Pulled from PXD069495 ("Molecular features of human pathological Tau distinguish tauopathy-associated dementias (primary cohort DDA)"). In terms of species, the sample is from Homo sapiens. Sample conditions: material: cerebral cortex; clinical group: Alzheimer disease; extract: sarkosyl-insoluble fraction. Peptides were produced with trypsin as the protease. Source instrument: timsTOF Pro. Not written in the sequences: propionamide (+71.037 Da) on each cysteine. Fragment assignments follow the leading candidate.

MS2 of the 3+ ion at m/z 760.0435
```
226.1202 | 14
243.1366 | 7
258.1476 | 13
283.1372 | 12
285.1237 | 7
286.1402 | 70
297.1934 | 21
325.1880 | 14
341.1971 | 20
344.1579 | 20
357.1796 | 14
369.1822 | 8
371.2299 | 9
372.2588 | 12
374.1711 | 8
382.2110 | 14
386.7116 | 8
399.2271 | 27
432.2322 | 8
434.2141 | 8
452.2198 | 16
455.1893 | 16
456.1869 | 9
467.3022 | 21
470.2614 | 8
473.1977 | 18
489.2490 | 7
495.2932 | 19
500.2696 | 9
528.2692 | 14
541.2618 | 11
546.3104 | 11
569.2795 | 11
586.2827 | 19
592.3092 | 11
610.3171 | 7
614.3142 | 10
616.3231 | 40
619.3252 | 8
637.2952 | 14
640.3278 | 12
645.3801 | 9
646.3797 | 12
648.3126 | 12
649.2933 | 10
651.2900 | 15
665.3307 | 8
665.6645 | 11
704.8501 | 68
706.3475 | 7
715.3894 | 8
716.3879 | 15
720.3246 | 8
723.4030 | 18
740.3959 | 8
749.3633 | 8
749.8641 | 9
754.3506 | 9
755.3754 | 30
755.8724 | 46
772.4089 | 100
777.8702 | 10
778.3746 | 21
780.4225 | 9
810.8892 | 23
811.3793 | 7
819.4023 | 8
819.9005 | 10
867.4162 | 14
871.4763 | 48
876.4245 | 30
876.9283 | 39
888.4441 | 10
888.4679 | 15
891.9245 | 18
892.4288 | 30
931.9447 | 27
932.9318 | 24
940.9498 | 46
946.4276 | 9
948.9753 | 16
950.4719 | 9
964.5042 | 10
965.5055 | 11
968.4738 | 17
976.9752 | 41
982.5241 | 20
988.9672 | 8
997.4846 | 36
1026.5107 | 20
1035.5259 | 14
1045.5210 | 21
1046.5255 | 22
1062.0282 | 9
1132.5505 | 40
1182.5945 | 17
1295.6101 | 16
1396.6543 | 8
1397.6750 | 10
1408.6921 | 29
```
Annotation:
341.1971  y3
616.3231  y5
715.3894  y6
772.4089  y7
386.7116  y7^2
871.4763  y8
1045.5210  y9
1132.5505  y10
1295.6101  y11
648.3126  y11^2
1396.6543  y12
749.3633  y13^2
777.8702  y14^2
891.9245  y16^2
976.9752  y18^2
1026.5107  y19^2
1062.0282  y20^2
226.1202  b3
325.1880  b4
382.2110  b5
495.2932  b6
610.3171  b7
723.4030  b8
780.4225  b9
982.5241  b11
452.2198  y4-NH3
755.3754  y7-NH3
968.4738  y18-NH3^2
592.3092  b7-H2O
964.5042  b11-H2O
297.1934  a4
286.1402  int GID
716.3879  y6 iso1
749.8641  y13^2 iso1
778.3746  y14^2 iso1
892.4288  y16^2 iso1
965.5055  b11-H2O iso1
1046.5255  y9 iso1
Putative IDs:
1. GPAVGIDLGTTYSCVGVFQHGK isolated at M+1 [good, 90%]
Mods: only the fixed ones
Chemical formula: C101H157N27O31S
Calculated mass: 2276.1260 Da
Matched intensity: 46%
Protein match: Heat shock cognate 71 kDa protein (HSPA8, P11142)
Position in protein: 4-25
Order not shown by the fragments: G1-P2, F18-Q19, H20-K22